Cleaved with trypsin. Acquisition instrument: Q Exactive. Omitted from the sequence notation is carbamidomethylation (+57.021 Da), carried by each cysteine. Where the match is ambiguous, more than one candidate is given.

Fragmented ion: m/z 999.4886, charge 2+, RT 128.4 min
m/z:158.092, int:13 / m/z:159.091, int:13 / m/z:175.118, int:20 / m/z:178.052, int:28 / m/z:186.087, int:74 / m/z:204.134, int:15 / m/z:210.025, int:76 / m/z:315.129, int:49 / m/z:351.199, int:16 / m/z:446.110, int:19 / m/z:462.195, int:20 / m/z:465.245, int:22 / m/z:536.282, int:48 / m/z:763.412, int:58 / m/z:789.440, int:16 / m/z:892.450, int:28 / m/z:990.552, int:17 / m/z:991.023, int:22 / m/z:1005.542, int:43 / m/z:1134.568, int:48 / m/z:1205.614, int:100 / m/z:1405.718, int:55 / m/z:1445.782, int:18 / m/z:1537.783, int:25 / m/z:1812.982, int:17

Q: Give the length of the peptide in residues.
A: The peptide has 19 residues.

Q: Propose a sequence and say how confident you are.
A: NAEFMSLAEIEGGIANFGK
P(correct): 99%
Could also be: none close

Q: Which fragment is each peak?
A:
204.134,y2 +GK
351.199,y3 +F
465.245,y4 +N
536.282,y5 +A
763.412,y8 +GGI
892.450,y9 +E
1005.542,y10 +I
1134.568,y11 +E
1205.614,y12 +A
1405.718,y14 +SL
186.087,b2 +NA
315.129,b3 +E
462.195,b4 +F
158.092,a2

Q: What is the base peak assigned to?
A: The annotation at m/z 1205.614 is y12, which stands for the last 12 residues (AEIEGGIANFGK), charge 1+.

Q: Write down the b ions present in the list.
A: b2, b3 and b4.